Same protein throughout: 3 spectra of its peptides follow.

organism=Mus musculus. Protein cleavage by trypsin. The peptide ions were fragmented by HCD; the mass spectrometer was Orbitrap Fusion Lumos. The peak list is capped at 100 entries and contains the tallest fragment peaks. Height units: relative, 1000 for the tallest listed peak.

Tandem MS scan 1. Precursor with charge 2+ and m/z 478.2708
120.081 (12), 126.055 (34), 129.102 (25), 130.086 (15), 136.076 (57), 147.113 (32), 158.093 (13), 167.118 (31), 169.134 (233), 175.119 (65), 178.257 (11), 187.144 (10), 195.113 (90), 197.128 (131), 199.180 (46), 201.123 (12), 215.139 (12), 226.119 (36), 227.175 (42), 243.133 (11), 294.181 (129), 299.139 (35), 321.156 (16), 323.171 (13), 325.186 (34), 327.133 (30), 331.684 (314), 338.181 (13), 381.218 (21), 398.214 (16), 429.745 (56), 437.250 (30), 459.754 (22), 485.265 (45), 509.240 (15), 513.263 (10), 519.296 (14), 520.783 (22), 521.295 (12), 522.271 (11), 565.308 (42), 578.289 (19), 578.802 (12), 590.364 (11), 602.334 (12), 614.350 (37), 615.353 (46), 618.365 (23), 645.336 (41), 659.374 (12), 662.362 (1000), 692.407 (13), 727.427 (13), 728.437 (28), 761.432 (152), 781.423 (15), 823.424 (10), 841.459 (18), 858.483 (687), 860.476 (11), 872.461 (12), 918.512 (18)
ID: PPVPQVYR
Estimated confidence: high
Peak identities: 662.362 [y5], 858.483 [y7], 331.684 [y5²⁺], 169.134 [int(PV-CO)], 761.432 [y6], 197.128 [int(PV)], 294.181 [b3], 195.113 [b2], 175.119 [y1], 136.076 [imm Y], 429.745 [y7²⁺], 565.308 [y4], 645.336 [y5-NH3], 226.119 [int(PQ)], 325.186 [int(VPQ)], 167.118 [a2], 437.250 [y3], 618.365 [b6], 381.218 [y6²⁺], 841.459 [y7-NH3], 321.156 [y2-NH3], 781.423 [b7], 519.296 [b5], 158.093 [y1-NH3], 338.181 [y2], 323.171 [y5-NH3²⁺], 590.364 [a6]

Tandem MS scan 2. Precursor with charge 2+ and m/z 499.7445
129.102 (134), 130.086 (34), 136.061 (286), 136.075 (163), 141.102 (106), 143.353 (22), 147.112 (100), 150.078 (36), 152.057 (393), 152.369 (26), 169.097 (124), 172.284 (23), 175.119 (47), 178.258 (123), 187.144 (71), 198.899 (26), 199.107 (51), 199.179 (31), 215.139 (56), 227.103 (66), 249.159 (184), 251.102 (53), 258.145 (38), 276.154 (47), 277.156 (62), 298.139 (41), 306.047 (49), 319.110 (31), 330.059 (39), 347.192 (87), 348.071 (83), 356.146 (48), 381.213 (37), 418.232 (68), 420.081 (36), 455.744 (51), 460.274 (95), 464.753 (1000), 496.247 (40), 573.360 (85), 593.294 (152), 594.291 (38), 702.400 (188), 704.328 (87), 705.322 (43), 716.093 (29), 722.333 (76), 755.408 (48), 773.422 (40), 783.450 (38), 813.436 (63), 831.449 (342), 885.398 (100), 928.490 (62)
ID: IYEPDYAK
Estimated confidence: high
Peak identities: 249.159 [a2], 136.075 [imm Y], 593.294 [y5], 129.102 [y1-H2O], 885.398 [y7], 147.112 [y1], 704.328 [y6-H2O], 722.333 [y6], 277.156 [b2], 705.322 [y6-NH3], 496.247 [y4], 381.213 [y3], 130.086 [y1-NH3]

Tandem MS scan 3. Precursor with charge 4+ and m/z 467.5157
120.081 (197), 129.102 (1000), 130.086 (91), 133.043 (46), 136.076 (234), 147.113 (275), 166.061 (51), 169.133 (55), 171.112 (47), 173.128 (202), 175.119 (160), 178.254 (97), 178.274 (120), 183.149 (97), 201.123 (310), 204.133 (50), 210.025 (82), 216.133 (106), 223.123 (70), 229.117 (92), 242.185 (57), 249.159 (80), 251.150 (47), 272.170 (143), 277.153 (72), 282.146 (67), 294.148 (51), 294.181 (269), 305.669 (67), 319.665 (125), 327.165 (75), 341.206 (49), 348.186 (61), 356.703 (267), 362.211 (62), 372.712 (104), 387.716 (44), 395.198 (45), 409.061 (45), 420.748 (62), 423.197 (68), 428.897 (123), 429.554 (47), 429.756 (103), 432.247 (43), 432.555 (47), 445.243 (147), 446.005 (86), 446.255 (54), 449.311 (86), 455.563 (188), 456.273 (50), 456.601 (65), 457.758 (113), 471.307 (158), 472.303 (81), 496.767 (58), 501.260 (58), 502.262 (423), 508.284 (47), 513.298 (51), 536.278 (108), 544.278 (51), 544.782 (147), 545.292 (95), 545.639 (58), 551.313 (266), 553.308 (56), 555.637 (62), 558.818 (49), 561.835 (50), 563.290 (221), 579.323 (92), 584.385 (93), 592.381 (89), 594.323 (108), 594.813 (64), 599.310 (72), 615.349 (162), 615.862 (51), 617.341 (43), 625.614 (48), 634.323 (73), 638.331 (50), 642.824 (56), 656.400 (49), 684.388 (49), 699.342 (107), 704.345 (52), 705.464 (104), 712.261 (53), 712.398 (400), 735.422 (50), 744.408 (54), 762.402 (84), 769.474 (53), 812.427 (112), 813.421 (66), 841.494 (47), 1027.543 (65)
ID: SKN(deam)GIHLYLKPLGPGSGK
Estimated confidence: fairly high
Peak identities: 129.102 [y1-H2O], 502.262 [y6], 712.398 [y8], 147.113 [y1], 356.703 [y8²⁺], 551.313 [y16³⁺], 136.076 [imm Y], 615.349 [y7], 445.243 [y5], 319.665 [b6²⁺], 216.133 [b2], 130.086 [y1-NH3], 223.123 [y5²⁺], 423.197 [int(N(deam)GIH)], 1027.543 [b9], 420.748 [y9²⁺], 348.186 [y4], 501.260 [b5], 456.273 [y13³⁺], 638.331 [b6], 204.133 [y2], 558.818 [y11²⁺]

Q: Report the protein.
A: Cytochrome P450 4B1 (Cyp4b1, Q64462).

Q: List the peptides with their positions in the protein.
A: IYEPDYAK (94-101), PPVPQVYR (378-385), SKNGIHLYLKPLGPGSGK (494-511).

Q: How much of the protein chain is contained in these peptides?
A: 7% coverage, from 34 of 511 residues.